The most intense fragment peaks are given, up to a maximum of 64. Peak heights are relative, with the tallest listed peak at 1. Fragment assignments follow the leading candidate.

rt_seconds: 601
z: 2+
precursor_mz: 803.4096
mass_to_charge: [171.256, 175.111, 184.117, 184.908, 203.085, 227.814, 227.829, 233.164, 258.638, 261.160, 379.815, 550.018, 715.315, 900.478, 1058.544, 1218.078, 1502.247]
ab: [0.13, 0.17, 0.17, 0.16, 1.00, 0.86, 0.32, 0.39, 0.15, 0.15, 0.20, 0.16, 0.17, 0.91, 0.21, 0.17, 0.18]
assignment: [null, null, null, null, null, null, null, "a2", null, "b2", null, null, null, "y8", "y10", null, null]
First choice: FLTDASAPIEQNTAK
Conf.: 60%

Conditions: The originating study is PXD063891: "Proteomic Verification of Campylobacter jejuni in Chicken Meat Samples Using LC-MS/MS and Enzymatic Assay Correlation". Digestion protease: trypsin. Instrument for these spectra: Orbitrap Exploris 240.